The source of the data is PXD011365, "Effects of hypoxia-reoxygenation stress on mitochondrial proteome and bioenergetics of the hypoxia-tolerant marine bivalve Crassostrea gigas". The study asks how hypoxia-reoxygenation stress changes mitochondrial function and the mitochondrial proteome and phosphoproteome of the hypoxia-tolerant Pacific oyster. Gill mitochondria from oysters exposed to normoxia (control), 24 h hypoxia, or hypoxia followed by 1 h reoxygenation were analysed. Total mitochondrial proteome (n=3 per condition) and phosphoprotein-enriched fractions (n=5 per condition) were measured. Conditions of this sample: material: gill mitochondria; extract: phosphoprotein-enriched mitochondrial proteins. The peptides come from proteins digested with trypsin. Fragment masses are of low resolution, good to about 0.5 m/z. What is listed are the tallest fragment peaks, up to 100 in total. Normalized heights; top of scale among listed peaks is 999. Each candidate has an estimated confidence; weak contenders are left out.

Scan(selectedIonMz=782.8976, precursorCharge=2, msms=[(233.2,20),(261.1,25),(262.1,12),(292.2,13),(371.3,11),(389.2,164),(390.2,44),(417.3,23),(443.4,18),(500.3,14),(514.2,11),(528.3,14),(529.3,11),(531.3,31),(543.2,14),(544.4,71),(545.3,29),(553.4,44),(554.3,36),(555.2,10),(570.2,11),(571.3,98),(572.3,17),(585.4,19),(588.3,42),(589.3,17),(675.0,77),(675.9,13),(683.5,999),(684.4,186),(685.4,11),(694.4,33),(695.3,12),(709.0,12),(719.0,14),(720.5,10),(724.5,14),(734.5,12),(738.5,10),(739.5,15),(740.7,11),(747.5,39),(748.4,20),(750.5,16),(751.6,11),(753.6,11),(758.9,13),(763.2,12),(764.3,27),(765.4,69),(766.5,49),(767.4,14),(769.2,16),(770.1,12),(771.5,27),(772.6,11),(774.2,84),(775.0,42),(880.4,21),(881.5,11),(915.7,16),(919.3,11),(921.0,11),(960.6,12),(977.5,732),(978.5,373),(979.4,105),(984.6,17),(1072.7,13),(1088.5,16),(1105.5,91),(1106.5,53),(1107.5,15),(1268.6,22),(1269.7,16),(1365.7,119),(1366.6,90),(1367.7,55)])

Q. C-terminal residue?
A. R, arginine.

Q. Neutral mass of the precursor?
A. By the relation M = (m/z − 1.00728) × 2, M is 1563.781 Da.

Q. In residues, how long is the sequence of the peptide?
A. Its length is 14 residues.

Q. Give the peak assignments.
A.
- y4, 417.3
- y5 +N, 531.3
- y6 +Y, 694.4
- y8 +VS, 880.4
- y9 +P, 977.5
- y10 +Q, 1105.5
- y10++, 553.4
- y11 +Y, 1268.6
- y12 +P, 1365.7
- y12++, 683.5
- y13++ +K, 747.5
- b5, 588.3
- y7-NH3, 764.3
- y10-H2O++, 544.4
- b5-NH3, 571.3
- prec-H2O++, 774.2
- b5-NH3 M+1, 572.3
- b5 M+1, 589.3
- y6 M+1, 695.3
- y8 M+1, 881.5
- y9 M+1, 978.5
- y10 M+1, 1106.5
- y11 M+1, 1269.7
- y12 M+1, 1366.6

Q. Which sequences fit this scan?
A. AKPYQPVSYNQGGR
Reliability: 0.99
Alternative assignments: none close

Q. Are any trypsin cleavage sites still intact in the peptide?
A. Zero.

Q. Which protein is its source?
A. Uncharacterized protein (A0A8W8JT75), residues 149 to 162; the same sequence is also encoded elsewhere (other genes: 1).

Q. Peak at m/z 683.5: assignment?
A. The annotation at m/z 683.5 is y12++, which stands for the last 12 residues (PYQPVSYNQGGR), charge 2+.